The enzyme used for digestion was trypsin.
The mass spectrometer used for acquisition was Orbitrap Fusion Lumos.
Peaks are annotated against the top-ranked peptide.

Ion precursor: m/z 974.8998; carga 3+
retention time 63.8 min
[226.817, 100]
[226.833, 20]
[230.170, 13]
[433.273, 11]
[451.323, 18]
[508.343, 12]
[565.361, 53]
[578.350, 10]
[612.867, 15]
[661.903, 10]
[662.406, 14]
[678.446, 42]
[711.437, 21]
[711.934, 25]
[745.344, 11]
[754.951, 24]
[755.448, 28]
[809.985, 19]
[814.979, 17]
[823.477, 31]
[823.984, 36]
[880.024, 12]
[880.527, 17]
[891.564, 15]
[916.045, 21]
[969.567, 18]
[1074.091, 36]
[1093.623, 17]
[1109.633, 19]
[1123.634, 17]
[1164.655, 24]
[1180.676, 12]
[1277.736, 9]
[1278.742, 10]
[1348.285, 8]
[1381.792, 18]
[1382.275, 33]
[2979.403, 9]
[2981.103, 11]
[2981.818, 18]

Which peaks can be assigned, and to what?
y3: 565.361
y4: 678.446
b10++ isotope: 823.984
b10++: 823.477
b9++ isotope: 755.448
b8++ isotope: 711.934
b9++: 754.951
y9: 1164.655
b8++: 711.437
y1: 451.323
b11++ isotope: 880.527
y8: 1093.623
b10-NH3++: 814.979
y6: 891.564
b7++ isotope: 662.406
b11++: 880.024
y2: 508.343
b1: 433.273
y10 isotope: 1278.742
b7++: 661.903
y10: 1277.736

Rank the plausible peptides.
(tmtpro)-QATK(tmtpro)GEVVSHIASDNVLGGK(tmtpro) (confidence 99%)